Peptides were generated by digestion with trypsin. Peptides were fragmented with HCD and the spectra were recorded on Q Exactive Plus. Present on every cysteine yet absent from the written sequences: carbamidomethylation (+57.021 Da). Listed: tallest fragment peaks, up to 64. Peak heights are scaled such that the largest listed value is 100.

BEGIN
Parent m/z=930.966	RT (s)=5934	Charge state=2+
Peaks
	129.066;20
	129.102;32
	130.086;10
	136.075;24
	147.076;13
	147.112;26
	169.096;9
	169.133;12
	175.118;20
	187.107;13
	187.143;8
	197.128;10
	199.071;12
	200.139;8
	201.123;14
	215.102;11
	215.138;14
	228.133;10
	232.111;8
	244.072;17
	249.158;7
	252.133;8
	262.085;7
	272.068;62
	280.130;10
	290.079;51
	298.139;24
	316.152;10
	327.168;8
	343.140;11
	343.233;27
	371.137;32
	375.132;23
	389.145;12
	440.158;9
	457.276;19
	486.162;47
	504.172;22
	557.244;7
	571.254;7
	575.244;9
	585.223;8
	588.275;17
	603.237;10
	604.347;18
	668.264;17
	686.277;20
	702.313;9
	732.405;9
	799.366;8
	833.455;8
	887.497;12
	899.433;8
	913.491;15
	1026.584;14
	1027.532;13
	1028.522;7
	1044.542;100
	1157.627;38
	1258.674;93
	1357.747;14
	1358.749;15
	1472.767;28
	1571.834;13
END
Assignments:
m/z 147.112: y1 +K
m/z 343.233: y3 +PV
m/z 457.276: y4 +N
m/z 604.347: y5 +F
m/z 732.405: y6 +Q
m/z 833.455: y7 +T
m/z 1044.542: y9 +NP
m/z 1157.627: y10 +I
m/z 1258.674: y11 +T
m/z 1357.747: y12 +V
m/z 1472.767: y13 +N[+0.9840]
m/z 1571.834: y14 +V
m/z 290.079: b2 +EC
m/z 389.145: b3 +V
m/z 504.172: b4 +N[+0.9840]
m/z 603.237: b5 +V
m/z 129.102: y1-H2O
m/z 130.086: y1-NH3
m/z 272.068: b2-H2O
m/z 371.137: b3-H2O
m/z 486.162: b4-H2O
m/z 585.223: b5-H2O
m/z 686.277: b6-H2O
m/z 799.366: b7-H2O
m/z 262.085: a2
m/z 575.244: a5
m/z 169.133: internal-PV-CO
m/z 187.107: internal-VN[+0.9840]-CO
m/z 187.143: internal-TI-CO
m/z 197.128: internal-PV
m/z 200.139: internal-IN-CO
m/z 201.123: internal-VT
m/z 215.102: internal-VN[+0.9840]
m/z 215.138: internal-TI
m/z 228.133: internal-IN
m/z 298.139: internal-N[+0.9840]VT-H2O
m/z 316.152: internal-N[+0.9840]VT
m/z 327.168: internal-PTQ
m/z 375.132: internal-CVN[+0.9840]
m/z 588.275: internal-PTQFN
m/z 1358.749: y12 isotope
Best candidate: ECVN[+0.9840]VTINPTQFNPVK
Confidence: very strong, 99%
Molecular formula: C81H129N21O27S
Measured neutral mass: 1859.917 Da